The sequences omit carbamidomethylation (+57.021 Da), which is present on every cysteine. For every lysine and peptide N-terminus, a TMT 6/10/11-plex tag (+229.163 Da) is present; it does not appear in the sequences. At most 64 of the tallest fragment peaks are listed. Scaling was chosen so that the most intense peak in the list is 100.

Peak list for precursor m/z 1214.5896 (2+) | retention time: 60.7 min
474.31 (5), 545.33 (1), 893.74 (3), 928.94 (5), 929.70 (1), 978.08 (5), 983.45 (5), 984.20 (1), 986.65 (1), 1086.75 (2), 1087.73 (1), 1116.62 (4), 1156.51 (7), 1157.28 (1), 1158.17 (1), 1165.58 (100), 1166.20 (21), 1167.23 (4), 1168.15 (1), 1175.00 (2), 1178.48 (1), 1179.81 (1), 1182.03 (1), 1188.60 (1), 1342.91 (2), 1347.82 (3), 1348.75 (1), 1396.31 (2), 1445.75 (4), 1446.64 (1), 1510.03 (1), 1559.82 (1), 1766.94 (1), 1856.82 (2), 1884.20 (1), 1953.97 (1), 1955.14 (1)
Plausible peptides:
* EDAPPEDKES(+79.97)ESEAK - 45%
* EDAPPEDKESES(+79.97)EAK - 40%
These differ only in where the modification sits.
Source protein: Phosphatidate cytidylyltransferase 2 (Cds2, Q99L43); Protein's organism: Mus musculus; Observed mass: 2427.165 Da
Identified fragments (first sequence):
y8	1445.75
b2	474.31
b3	545.33
b7	983.45
y8-H3PO4	1347.82
y12-H3PO4²⁺	893.74
y13-H3PO4²⁺	928.94
parent-H3PO4²⁺	1165.58
y8-H3PO4 iso1	1348.75
y8 iso1	1446.64

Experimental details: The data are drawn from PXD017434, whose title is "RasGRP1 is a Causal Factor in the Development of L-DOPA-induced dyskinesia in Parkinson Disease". Sample from Mus musculus. Experimental condition: material: striatum; treatment: L-DOPA; extract: phosphopeptide enrichment (Fe-NTA). The proteins had been digested by trypsin. Instrument = Orbitrap Fusion; fragmentation = CID. The fragment scans are low resolution (about ±0.5 m/z).